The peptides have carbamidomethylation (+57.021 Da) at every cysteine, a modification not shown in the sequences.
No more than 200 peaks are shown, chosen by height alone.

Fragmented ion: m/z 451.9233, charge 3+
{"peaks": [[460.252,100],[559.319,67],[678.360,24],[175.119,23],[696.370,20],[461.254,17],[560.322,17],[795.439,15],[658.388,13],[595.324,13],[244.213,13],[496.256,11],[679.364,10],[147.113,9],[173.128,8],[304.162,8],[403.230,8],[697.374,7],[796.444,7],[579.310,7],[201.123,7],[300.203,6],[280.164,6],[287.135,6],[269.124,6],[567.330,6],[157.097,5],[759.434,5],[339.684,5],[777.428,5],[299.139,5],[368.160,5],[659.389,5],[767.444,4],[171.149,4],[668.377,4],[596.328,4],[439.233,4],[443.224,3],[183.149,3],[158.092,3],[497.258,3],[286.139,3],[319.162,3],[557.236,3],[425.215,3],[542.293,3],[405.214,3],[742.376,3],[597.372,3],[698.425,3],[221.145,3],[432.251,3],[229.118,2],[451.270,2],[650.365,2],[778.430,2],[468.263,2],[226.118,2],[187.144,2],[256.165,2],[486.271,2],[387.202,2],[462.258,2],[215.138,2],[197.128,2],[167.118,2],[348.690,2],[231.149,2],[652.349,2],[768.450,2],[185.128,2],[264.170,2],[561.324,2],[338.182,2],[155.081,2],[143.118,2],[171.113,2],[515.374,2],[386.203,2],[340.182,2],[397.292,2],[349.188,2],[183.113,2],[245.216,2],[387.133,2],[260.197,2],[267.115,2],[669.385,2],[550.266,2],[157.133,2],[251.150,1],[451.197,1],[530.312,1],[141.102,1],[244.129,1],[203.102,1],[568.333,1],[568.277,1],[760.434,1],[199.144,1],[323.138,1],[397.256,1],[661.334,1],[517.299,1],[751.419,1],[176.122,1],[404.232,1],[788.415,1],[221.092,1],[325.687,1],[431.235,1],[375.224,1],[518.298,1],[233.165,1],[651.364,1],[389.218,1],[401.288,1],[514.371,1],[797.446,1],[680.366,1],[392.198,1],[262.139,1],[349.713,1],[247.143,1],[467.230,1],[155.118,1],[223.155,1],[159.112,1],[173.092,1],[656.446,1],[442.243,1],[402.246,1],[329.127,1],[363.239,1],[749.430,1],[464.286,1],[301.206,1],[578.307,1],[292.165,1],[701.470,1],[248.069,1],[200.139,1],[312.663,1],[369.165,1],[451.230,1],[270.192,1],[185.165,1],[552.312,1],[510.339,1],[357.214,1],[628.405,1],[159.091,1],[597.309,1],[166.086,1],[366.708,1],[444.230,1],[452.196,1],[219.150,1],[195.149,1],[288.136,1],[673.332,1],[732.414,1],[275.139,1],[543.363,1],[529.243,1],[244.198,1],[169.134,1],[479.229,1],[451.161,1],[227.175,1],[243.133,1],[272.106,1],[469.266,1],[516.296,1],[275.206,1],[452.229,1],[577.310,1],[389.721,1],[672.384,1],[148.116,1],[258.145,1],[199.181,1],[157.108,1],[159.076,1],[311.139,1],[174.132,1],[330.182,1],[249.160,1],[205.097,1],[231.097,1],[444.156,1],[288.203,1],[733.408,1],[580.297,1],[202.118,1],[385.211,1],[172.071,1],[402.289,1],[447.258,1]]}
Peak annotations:
175.119	y1
304.162	y2
403.230	y3
202.118	y3²⁺
460.252	y4
559.319	y5
280.164	y5²⁺
658.388	y6
759.434	y7
292.165	b2
496.256	b4
595.324	b5
696.370	b6
348.690	b6²⁺
795.439	b7
157.108	y1-H2O
158.092	y1-NH3
287.135	y2-NH3
386.203	y3-NH3
442.243	y4-H2O
443.224	y4-NH3
542.293	y5-NH3
275.139	b2-NH3
479.229	b4-NH3
577.310	b5-H2O
678.360	b6-H2O
339.684	b6-H2O²⁺
777.428	b7-H2O
389.218	b7-H2O²⁺
264.170	a2
468.263	a4
567.330	a5
668.377	a6
767.444	a7
157.097	int. VG
171.149	int. VV-CO
173.128	int. VT-CO
183.113	int. VT-H2O
199.144	int. VV
201.123	int. VT
205.097	int. GF
219.150	int. FV-CO
221.092	int. YG
229.118	int. VE
247.143	int. FV
256.165	int. VVG
286.139	int. GVE
357.214	int. TVVG
368.160	int. YGF
385.211	int. VGVE
405.214	int. GFVT
447.258	int. FVTV
467.230	int. YGFV
174.132	int. VT-CO+i
176.122	y1+i
288.136	y2-NH3+i
340.182	b6-H2O²⁺+i
349.188	b6²⁺+i
369.165	int. YGF+i
389.721	b7-H2O²⁺+i
404.232	y3+i
444.230	y4-NH3+i
461.254	y4+i
462.258	y4+2i
469.266	a4+i
497.258	b4+i
560.322	y5+i
561.324	y5+2i
568.333	a5+i
596.328	b5+i
659.389	y6+i
669.385	a6+i
679.364	b6-H2O+i
680.366	b6-H2O+2i
697.374	b6+i
760.434	y7+i
768.450	a7+i
778.430	b7-H2O+i
796.444	b7+i
797.446	b7+2i
Match: KYGFVTVVGVER
Estimated confidence: almost certain, 99%
Next best: none
Modified residues: none
Chemical formula: C63H100N16O17
Monoisotopic mass: 1352.7452 Da
Precursor mass error: +2.1 ppm
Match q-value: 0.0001
Order not shown by the fragments: K1-Y2, G3-F4

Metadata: The specimen is from Entamoeba histolytica HM-1:IMSS. Recorded for this sample: strain: HM-1:IMSS; material: trophozoites; genotype: empty vector (pEhEx-HA mock); treatment: DSP crosslinking; medium: BIS medium; extract: anti-HA co-immunoprecipitation eluate. Proteins were cut into peptides with trypsin. Acquired on Orbitrap Fusion Lumos.